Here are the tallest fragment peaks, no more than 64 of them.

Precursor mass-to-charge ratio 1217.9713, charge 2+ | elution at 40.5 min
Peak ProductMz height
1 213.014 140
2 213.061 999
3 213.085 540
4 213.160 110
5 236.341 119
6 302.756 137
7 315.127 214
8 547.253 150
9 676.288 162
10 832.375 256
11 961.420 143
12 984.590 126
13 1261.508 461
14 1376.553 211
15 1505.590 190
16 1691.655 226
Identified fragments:
- 547.253: y5
- 676.288: y6 +E
- 832.375: y8 +GV
- 961.420: y9 +E
- 1261.508: y13
- 1376.553: y14 +D
- 1505.590: y15 +E
- 1691.655: y17 +AD
- 315.127: b3 +ADQ
Assignment: ADQADQDADEDGGGEEGVEEGGER, 0.90
Formula: C92H139N29O49; Monoisotopic mass: 2433.9276 Da; Intensity explained: 48%; Source protein: PUM-HD domain-containing protein (CHLRE_12g528950v5, A0A2K3D4N6); Protein positions: 495-518; Species: Chlamydomonas reinhardtii; Measured neutral mass: 2433.928 Da

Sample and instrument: Sample species: Chlamydomonas reinhardtii. The sample: material: cells; extract: N-terminal peptides enriched by strong cation exchange; mix: wild type (light label) and metacaspase mutant (heavy label). The proteins were cleaved with trypsin. How were the spectra acquired? On Q Exactive HF, using HCD.